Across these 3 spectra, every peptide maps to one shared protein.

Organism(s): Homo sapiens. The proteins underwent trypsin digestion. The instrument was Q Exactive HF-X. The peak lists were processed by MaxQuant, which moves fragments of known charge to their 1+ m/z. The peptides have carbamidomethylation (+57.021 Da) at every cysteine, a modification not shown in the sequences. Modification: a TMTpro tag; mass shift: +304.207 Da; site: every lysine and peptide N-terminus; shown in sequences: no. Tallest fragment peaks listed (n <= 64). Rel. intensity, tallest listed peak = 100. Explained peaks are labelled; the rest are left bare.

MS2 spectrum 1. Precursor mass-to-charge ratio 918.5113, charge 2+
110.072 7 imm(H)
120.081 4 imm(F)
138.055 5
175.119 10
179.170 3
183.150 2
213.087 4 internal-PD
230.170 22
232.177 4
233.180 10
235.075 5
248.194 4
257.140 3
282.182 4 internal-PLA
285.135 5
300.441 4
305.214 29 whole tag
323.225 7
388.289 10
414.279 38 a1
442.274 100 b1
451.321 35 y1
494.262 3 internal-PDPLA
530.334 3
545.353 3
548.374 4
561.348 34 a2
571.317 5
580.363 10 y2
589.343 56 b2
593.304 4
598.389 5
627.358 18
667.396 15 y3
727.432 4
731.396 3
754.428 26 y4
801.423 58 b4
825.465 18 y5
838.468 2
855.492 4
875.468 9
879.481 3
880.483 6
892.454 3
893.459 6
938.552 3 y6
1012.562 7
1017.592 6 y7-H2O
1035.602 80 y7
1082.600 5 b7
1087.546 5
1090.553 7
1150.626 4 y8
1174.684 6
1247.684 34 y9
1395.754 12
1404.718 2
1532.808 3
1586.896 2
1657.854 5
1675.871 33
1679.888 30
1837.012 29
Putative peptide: HFPDPLASSEK
Confidence: almost certain, 99%

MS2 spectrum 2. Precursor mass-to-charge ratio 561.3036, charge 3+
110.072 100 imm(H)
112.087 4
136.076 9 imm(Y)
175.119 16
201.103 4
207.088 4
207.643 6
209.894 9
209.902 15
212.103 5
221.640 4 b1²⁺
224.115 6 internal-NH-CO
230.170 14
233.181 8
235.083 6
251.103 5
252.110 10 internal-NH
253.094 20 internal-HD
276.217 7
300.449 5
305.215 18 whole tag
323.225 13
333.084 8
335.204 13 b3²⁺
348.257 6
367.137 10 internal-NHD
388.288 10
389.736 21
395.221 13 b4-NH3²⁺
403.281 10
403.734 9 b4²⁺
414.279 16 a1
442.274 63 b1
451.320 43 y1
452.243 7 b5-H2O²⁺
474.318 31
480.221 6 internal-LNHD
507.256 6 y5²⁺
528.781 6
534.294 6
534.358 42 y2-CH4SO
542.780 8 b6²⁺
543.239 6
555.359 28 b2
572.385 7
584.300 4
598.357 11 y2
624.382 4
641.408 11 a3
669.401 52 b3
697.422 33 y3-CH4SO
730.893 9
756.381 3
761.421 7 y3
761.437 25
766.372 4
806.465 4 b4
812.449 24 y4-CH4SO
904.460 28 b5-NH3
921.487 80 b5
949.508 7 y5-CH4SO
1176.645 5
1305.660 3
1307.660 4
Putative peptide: HLNHDYM[+15.9949]K
Confidence: almost certain, 99%

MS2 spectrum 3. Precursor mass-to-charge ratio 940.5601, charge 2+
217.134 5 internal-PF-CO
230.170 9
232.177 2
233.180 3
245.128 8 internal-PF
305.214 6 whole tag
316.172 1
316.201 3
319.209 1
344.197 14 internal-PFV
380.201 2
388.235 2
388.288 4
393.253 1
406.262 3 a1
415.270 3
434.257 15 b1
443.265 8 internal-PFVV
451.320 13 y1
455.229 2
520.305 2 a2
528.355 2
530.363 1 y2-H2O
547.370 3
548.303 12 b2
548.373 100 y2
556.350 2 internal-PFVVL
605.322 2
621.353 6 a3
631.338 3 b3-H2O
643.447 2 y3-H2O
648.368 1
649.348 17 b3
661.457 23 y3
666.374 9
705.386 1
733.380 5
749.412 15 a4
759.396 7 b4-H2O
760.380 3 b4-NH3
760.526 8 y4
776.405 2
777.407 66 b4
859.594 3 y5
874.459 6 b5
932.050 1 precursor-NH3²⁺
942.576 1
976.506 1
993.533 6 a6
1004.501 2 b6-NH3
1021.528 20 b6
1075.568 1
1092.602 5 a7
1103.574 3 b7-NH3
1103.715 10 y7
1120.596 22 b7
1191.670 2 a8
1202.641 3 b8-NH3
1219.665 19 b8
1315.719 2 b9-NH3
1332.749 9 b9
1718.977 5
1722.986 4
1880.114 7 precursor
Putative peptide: ENTQPFVVLPK
Confidence: almost certain, 99%

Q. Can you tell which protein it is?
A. Protein Niban 1 (NIBAN1, Q9BZQ8).

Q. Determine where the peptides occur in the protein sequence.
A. HFPDPLASSEK (139-149), ENTQPFVVLPK (150-160), HLNHDYMK (197-204).

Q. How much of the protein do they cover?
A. 3% of the sequence (30 out of 928 residues).